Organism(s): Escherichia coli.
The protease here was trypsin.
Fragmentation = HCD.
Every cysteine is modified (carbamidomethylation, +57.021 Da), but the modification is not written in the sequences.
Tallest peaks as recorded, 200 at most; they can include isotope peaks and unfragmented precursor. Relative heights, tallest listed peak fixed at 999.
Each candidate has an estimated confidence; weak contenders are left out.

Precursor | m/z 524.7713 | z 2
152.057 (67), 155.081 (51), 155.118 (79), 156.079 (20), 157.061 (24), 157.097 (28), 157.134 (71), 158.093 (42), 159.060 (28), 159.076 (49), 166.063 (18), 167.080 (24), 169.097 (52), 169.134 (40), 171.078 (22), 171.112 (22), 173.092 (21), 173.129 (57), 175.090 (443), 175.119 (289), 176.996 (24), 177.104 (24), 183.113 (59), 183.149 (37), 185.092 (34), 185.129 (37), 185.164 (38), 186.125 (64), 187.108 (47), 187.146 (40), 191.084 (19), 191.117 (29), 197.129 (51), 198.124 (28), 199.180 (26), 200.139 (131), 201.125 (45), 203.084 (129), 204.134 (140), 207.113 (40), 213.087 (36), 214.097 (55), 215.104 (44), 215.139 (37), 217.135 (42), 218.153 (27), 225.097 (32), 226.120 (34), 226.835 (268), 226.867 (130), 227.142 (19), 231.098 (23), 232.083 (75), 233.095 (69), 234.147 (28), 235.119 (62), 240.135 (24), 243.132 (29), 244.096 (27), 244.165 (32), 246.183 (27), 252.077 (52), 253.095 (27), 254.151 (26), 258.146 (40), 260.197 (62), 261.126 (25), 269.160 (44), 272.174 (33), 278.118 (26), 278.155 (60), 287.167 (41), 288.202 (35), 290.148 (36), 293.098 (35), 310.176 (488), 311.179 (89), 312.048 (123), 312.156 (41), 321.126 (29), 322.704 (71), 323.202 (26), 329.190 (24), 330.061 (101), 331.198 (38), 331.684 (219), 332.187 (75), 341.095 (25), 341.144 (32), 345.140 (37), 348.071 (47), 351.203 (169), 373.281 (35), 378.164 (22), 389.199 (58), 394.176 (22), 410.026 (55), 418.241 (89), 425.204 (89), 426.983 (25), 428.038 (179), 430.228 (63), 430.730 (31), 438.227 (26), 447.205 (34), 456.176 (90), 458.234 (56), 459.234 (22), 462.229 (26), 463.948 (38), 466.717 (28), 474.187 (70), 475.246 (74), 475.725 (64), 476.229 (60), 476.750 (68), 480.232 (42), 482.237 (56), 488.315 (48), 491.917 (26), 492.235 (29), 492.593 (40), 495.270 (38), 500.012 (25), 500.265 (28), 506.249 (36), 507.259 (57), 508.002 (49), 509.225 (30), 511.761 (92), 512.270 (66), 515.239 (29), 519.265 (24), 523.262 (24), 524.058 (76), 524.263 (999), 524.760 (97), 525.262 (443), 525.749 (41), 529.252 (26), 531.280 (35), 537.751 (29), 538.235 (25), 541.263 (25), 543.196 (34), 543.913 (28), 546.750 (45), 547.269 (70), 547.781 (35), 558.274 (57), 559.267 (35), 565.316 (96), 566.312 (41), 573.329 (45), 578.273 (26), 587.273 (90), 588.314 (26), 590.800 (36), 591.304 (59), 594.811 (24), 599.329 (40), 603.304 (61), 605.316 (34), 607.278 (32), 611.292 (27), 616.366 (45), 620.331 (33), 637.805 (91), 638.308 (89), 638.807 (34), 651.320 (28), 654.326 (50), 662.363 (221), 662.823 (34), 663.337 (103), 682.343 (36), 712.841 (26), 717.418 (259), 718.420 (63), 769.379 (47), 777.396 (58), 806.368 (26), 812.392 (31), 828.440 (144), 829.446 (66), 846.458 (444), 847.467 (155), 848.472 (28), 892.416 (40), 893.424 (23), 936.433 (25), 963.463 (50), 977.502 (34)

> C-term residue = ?
Lysine (K)

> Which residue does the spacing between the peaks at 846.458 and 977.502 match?
The gap amounts to 131.044; the matching residue is methionine (M) at residue mass 131.040.

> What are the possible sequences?
* AMETQDIIK 0.99

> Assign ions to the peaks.
175.090 -> a2, 203.084 -> b2, 260.197 -> y2, 373.281 -> y3, 488.315 -> y4, 599.329 -> y5-NH3, 616.366 -> y5, 717.418 -> y6, 718.420 -> y6 13C, 828.440 -> y7-H2O, 829.446 -> y7-H2O 13C, 846.458 -> y7, 847.467 -> y7 13C, 848.472 -> y7 13C2, 977.502 -> y8

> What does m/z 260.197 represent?
mz=260.197; ion=y2; description=the last 2 residues (IK), charge 1+

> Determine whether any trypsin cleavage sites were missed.
It has none.

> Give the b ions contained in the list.
b2.

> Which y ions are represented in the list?
y2, y3, y4, y5, y6, y7 and y8.